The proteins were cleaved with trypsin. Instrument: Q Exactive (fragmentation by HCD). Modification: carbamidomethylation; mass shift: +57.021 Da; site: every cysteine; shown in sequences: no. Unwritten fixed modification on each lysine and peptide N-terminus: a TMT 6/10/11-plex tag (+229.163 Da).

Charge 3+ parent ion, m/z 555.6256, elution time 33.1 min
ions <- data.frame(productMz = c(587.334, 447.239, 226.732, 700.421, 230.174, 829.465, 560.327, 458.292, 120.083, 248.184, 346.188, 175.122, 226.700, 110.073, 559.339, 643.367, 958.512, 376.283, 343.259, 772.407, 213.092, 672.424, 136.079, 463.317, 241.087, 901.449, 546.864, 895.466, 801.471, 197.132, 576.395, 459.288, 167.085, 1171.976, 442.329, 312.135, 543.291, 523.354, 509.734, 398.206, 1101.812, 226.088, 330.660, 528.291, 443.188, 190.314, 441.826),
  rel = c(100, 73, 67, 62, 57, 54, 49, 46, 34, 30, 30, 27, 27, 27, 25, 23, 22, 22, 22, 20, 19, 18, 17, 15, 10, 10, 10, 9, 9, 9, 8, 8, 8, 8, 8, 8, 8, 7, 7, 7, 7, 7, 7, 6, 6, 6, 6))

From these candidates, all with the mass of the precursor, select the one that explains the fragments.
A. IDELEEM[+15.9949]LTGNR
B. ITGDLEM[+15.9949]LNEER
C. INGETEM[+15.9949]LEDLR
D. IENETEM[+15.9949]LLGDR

Candidate A, IDELEEM[+15.9949]LTGNR. Counting the matched b and y ions gives 10 for A, 3 for B, 3 for C and 2 for D.

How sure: 0.99
Peak annotations:
y1	175.122
intact tag	230.174
b1	343.259
y3	346.188
y4	447.239
b2	458.292
b2 M+1	459.288
a3	559.339
y5	560.327
b3	587.334
y6-CH4SO	643.367
a4	672.424
b4	700.421
y7-CH4SO	772.407
a5	801.471
b5	829.465
y8-CH4SO	901.449
b6	958.512